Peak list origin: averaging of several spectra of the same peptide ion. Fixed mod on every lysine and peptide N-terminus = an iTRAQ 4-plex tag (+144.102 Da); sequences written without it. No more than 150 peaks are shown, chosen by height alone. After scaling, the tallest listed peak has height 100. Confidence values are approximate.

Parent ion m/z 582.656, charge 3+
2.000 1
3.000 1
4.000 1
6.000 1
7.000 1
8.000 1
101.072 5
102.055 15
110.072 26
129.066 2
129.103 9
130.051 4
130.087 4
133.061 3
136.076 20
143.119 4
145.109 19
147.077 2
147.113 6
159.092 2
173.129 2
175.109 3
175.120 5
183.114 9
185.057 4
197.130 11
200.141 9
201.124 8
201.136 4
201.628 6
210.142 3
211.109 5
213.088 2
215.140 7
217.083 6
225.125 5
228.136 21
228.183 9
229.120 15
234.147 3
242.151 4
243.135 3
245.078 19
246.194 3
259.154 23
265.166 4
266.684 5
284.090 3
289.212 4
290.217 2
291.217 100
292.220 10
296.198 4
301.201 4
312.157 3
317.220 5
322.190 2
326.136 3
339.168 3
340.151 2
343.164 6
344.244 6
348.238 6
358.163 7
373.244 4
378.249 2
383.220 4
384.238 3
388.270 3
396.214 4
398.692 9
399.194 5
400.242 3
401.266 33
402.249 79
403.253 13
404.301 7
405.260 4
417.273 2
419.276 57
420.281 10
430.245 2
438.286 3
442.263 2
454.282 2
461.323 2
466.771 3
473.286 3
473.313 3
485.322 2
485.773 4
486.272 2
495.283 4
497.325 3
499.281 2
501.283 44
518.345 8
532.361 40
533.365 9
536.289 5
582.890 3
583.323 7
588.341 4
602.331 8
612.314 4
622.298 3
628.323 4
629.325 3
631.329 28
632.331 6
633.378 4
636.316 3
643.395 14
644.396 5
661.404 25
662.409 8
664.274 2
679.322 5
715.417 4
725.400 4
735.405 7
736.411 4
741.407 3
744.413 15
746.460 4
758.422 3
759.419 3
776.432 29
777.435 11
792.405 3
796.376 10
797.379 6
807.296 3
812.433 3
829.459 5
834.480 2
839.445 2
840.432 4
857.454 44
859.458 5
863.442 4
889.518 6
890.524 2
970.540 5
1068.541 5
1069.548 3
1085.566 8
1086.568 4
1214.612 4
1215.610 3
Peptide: NIEELNLDEIQK - 0.99
Modified residues: only the fixed ones; Formula: C70[13C]6H128N18[15N]2O26; Calculated monoisotopic mass: 1744.9451 Da; Share of listed intensity explained: 66%; Backbone bonds with an ion: 8 of 11
Assigned peaks: 101.072: Q immonium, 102.055: E immonium, 145.109: intact tag, 200.141: int. LN-28, 201.124: int. LD-28, 210.142: y2^2+, 215.140: int. IE-28, 217.083: int. DE-28, 225.125: int. IE-18, 228.136: int. LN, 229.120: int. LD, 242.151: int. IQ, 243.135: int. IE, 245.078: int. DE, 259.154: b1, 266.684: y3^2+, 291.217: y1, 292.220: y1 isotope, 340.151: int. LDE-18, 343.164: int. NLD, 344.244: a2, 358.163: int. LDE, 401.266: y2-18, 402.249: y2-17, 403.253: y2-17 isotope, 419.276: y2, 420.281: y2 isotope, 473.286: a3, 501.283: b3, 532.361: y3, 533.365: y3 isotope, 612.314: b4-18, 643.395: y4-18, 644.396: y4-18 isotope, 661.404: y4, 662.409: y4 isotope, 725.400: b5-18, 735.405: y11-18^2+, 744.413: y11^2+, 758.422: y5-18, 759.419: y5-18 isotope, 776.432: y5, 777.435: y5 isotope, 829.459: a6, 839.445: b6-18, 840.432: b6-17, 857.454: b6, 889.518: y6, 890.524: y6 isotope, 970.540: b7, 1068.541: b8-17, 1069.548: b8-17 isotope, 1085.566: b8, 1086.568: b8 isotope, 1214.612: b9, 1215.610: b9 isotope

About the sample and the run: The sample was sourced from Plasmodium falciparum. Fragmentation type: HCD.